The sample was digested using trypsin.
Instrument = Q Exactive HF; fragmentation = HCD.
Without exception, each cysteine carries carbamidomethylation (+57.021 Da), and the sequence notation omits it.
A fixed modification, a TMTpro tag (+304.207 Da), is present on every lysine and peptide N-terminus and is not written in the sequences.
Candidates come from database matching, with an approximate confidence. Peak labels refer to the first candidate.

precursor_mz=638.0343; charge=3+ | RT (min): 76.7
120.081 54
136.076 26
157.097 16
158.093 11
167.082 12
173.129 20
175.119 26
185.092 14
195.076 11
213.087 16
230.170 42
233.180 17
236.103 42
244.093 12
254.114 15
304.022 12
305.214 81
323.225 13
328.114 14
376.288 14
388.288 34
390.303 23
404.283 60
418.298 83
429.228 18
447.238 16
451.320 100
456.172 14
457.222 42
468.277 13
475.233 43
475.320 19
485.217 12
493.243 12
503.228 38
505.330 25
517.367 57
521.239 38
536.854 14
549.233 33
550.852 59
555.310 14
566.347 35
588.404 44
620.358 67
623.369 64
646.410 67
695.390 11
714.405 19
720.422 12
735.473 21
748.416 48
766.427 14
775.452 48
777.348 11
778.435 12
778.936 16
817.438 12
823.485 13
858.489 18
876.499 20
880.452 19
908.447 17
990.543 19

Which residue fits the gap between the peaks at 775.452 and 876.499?
The match is threonine (T): gap 101.047, residue mass 101.048.

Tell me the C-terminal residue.
K (lysine).

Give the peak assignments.
451.320,y1 +K
566.347,y2 +D
623.369,y3 +G
823.485,y5 +SL
404.283,b1 +V
517.367,b2 +L
646.410,b3 +E
775.452,b4 +E
876.499,b5 +T
990.543,b6 +N
858.489,b5-H2O
376.288,a1
305.214,cleaved tag

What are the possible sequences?
VLEETNVSLGDK
Probability: 99%

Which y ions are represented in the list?
y1, y2, y3 and y5.

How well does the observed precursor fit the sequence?
The calculated m/z comes out at 638.0343, for an error of 0.0 ppm.

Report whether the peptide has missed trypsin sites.
It has none.

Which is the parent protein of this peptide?
MIA SH3 domain ER export factor 3 (Mia3, A0ABK0LMS4), residues 1337 to 1348; number of other genes with the same peptide: 1.